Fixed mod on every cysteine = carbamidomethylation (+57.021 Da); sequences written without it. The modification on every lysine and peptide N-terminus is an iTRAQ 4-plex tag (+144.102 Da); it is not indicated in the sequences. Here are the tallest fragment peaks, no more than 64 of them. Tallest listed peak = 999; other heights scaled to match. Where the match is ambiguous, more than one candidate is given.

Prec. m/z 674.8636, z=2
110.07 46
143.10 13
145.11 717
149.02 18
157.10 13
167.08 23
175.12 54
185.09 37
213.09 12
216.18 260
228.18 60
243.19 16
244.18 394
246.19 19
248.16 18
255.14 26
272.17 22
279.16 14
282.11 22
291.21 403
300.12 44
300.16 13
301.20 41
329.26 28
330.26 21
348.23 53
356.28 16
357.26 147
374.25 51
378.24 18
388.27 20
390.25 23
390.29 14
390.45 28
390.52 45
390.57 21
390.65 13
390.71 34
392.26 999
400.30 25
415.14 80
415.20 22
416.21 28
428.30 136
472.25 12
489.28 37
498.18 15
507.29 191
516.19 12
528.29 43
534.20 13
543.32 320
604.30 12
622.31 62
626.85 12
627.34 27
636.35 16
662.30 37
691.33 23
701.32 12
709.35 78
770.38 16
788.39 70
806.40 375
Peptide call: VLADPSDDTK
Reliability: secure, 99%
PTMs: only the fixed ones
Calculated monoisotopic mass: 1347.7125 Da
Intensity explained: 84%
Measured neutral mass: 1347.713 Da
Assigned peaks:
- 145.11: cleaved tag
- 157.10: int PS-CO
- 167.08: int PS-H2O
- 185.09: int PS
- 213.09: int DP
- 216.18: a1
- 244.18: b1
- 282.11: int DPS-H2O
- 291.21: y1
- 300.12: int DPS
- 300.16: int LAD
- 329.26: a2
- 357.26: b2
- 374.25: y2-H2O
- 392.26: y2
- 400.30: a3
- 415.14: int DPSD
- 428.30: b3
- 489.28: y3-H2O
- 507.29: y3
- 516.19: int PSDDT
- 543.32: b4
- 604.30: y4-H2O
- 622.31: y4
- 691.33: y5-H2O
- 709.35: y5
- 788.39: y6-H2O
- 806.40: y6

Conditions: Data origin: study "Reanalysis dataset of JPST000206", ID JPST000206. The sample originates from Homo sapiens. Sample conditions: strain: HCT116; material: cells; extract: IMAC phosphopeptide enrichment; itraq mix: metastatic clone (116, 117) and non-metastatic parent clone (114, 115). The protease here was trypsin. Measured on LTQ Orbitrap Velos.